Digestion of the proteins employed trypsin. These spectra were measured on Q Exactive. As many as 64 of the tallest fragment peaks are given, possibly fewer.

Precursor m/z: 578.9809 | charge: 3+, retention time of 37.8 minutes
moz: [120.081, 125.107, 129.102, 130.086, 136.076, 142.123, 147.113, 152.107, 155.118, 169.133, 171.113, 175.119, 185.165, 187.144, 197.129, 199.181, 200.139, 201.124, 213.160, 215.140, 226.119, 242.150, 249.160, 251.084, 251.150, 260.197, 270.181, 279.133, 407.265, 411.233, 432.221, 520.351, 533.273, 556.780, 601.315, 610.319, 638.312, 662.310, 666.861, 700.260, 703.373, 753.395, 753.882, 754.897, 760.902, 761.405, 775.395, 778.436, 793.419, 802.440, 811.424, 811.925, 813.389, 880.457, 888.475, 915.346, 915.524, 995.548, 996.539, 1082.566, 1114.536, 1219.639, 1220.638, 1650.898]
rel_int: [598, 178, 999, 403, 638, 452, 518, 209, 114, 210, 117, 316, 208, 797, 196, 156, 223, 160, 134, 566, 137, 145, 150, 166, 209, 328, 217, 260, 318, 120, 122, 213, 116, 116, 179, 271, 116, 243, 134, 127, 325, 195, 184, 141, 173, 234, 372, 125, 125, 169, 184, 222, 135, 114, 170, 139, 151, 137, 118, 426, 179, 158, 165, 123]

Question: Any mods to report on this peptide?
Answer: Negative.

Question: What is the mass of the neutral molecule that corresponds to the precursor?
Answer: M = (m/z − 1.00728) × 3 = 1733.921 Da.

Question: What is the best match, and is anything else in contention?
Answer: LTSTLHSSTGTEIFLK - 99%

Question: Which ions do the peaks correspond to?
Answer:
- y1, 147.113
- y2, 260.197
- y3, 407.265
- y4, 520.351
- y9, 995.548
- y10, 1082.566
- y11, 1219.639
- y11++, 610.319
- y12++, 666.861
- y14++, 760.902
- y15++, 811.424
- b2, 215.140
- y1-H2O, 129.102
- y1-NH3, 130.086
- y10-NH3++, 533.273
- y11-H2O++, 601.315
- b2-H2O, 197.129
- a2, 187.144
- imm(F), 120.081
- y14++ M+1, 761.405
- y15++ M+1, 811.925
- y11 M+1, 1220.638

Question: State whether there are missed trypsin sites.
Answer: Missed cleavages: none.

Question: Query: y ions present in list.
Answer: y1, y2, y3, y4, y9, y10, y11, y12, y14 and y15.

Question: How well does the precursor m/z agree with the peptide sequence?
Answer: Calc. m/z 578.9806, error +0.5 ppm.